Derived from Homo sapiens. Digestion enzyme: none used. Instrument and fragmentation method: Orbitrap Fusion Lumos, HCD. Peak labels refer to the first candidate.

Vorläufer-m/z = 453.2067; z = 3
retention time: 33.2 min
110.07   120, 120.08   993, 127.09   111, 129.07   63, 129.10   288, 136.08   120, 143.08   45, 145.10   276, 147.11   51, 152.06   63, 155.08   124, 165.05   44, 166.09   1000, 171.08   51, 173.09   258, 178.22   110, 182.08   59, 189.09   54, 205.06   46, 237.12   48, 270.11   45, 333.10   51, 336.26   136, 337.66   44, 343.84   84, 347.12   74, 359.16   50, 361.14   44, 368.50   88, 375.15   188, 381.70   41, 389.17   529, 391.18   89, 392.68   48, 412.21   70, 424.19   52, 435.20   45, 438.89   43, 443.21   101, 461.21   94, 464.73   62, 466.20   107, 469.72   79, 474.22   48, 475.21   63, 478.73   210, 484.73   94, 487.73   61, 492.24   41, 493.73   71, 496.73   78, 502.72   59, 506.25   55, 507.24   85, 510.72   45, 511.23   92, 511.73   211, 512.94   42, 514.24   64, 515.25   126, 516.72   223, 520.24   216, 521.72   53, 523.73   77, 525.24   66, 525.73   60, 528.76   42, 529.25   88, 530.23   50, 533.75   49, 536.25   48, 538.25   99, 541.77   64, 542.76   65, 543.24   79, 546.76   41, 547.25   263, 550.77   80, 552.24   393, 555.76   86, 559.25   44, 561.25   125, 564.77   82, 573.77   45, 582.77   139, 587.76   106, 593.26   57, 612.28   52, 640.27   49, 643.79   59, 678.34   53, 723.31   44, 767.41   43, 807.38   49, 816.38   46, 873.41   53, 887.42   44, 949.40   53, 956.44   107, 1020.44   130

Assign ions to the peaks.
y1 (166.09), y2 (237.12), y10^2+ (593.26), y11^2+ (643.79), b2 (173.09), b5 (559.25), b7 (816.38), b8 (873.41), b9 (1020.44), b9^2+ (510.72), b10^2+ (561.25), y7-H2O^2+ (391.18), y8-NH3^2+ (469.72), b2-H2O (155.08), b3-H2O (270.11), b9-CH4SO (956.44), b10-H2O^2+ (552.24), b11-H2O^2+ (587.76), a2 (145.10), imm(F) (120.08)

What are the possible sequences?
ATDDRKEGM(ox)TAF
Match probability: 99%

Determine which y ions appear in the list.
y1, y2, y10 and y11.

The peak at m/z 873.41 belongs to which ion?
The ion at m/z 873.41 is b8, corresponding to the first 8 residues (ATDDRKEG), charge 1+.

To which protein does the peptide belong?
Enoyl-CoA hydratase, mitochondrial (ECHS1, P30084), residues 268 to 279.

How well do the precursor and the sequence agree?
With a calculated m/z of 453.2066, the error comes to +0.2 ppm.